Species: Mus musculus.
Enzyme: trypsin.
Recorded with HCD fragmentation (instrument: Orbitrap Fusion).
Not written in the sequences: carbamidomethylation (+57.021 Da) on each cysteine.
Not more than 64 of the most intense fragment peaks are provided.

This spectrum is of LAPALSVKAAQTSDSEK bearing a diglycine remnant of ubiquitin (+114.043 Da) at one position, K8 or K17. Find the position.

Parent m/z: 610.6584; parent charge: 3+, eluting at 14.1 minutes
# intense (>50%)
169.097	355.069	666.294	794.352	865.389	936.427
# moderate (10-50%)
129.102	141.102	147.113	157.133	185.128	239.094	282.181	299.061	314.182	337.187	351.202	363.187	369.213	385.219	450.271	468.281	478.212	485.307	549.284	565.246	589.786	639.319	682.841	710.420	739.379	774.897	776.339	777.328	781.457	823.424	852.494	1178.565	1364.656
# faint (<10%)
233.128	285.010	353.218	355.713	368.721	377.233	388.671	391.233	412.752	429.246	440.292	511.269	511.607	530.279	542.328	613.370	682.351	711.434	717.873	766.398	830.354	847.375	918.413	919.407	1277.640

Result: site K8, LAPALSVK(gg)AAQTSDSEK. y6 at 666.294, y8 at 865.389 and y9 at 936.427 will fit K8 but will not fit K17.

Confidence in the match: very strong
Explained peaks: {"y1-H2O": 129.102, "int AP-CO": 141.102, "y1": 147.113, "a2": 157.133, "int AP": 169.097, "b2": 185.128, "b3": 282.181, "int K(gg)A": 314.182, "b4": 353.218, "y3": 363.187, "int PALS": 369.213, "int K(gg)AA": 385.219, "y7-H2O 2+": 388.671, "int SVK(gg)": 429.246, "int PALSV": 468.281, "y4": 478.212, "int LSVK(gg)": 542.328, "y15 3+": 549.284, "y5": 565.246, "y10 2+": 589.786, "y11 2+": 639.319, "y6": 666.294, "y12 2+": 682.841, "int PALSVK(gg)": 710.420, "y13 2+": 739.379, "y14 2+": 774.897, "y7-H2O": 776.339, "y7-NH3": 777.328, "y7": 794.352, "y15 2+": 823.424, "y8-H2O": 847.375, "y8": 865.389, "y9-H2O": 918.413, "y9-NH3": 919.407, "y9": 936.427, "y10": 1178.565, "y11": 1277.640, "y12": 1364.656}